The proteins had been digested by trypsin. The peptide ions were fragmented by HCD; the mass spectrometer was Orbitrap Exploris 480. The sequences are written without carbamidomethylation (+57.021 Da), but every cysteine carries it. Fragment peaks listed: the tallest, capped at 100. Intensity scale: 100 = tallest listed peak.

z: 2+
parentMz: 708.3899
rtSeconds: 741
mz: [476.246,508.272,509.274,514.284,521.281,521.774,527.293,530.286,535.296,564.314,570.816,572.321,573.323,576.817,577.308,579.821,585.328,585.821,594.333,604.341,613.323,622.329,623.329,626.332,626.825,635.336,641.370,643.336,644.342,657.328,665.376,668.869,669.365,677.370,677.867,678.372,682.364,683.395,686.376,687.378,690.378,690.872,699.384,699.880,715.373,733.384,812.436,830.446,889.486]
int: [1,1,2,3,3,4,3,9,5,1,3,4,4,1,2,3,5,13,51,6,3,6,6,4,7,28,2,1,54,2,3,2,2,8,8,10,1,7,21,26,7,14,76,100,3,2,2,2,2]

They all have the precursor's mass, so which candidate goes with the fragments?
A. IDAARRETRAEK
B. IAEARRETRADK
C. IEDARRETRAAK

IDAARRETRAEK, choice A. The b and y ion matches total 10 for A, 1 for B and 1 for C.

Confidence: 99%
Labelled peaks:
527.29  b5
535.30  b9++
570.82  b10++
585.33  y10-H2O++
585.82  y10-NH3++
594.33  y10++
604.34  y5
626.33  b11-H2O++
626.83  b11-NH3++
635.34  b11++
643.34  y11-NH3++
683.40  b6
699.38  parent-H2O++
699.88  parent-NH3++
715.37  y6-H2O
733.38  y6
812.44  b7
889.49  y7